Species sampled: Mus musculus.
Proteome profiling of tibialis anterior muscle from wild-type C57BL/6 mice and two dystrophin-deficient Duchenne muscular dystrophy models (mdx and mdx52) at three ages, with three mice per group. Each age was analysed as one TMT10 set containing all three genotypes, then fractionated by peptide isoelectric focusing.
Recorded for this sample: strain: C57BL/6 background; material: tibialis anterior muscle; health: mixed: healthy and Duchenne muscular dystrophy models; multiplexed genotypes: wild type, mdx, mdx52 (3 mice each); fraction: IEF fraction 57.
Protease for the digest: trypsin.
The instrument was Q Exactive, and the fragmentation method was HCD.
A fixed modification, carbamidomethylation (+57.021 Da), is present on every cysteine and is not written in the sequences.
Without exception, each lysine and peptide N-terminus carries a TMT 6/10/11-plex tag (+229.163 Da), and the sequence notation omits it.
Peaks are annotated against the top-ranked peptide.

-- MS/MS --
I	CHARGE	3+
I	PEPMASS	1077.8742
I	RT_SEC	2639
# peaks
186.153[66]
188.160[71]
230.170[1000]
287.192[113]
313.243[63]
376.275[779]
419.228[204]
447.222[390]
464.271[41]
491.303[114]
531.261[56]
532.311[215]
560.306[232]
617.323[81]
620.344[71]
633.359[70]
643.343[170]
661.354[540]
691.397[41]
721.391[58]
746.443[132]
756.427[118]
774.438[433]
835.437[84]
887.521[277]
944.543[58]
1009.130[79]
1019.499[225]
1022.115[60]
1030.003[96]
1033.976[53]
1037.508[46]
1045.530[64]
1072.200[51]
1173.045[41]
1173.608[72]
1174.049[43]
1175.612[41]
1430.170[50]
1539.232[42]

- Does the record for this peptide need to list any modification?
  Yes. On the peptide: oxidation on W18.

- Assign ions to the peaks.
  376.275 y1 +K; 491.303 y2 +D; 620.344 y3 +E; 721.391 y4 +T; 835.437 y5 +N; 1037.508 y6 +W(ox); 1030.003 y13^2; 1173.045 y17^2; 287.192 b1 +G; 447.222 b2 +C; 560.306 b3 +I; 661.354 b4 +T; 774.438 b5 +I; 887.521 b6 +I; 944.543 b7 +G; 1173.608 b10 +GGD; 1019.499 y6-18; 643.343 b4-18; 756.427 b5-18; 419.228 a2; 532.311 a3; 633.359 a4; 746.443 a5; 1072.200 parent-17^3; 230.170 tag ion

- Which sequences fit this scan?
  GCITIIGGGDTATCCAKW(ox)NTEDK
Match probability: 90%

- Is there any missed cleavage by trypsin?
  1 missed, following K17.

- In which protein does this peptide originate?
  Phosphoglycerate kinase 1 (Pgk1, P09411), residues 366 to 388.

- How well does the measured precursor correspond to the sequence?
  Error in ppm: +0.9 (calculated m/z 1077.8732).

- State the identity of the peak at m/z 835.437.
  The peak at m/z 835.437 comes from y5, that is, the last 5 residues (NTEDK), charge 1+.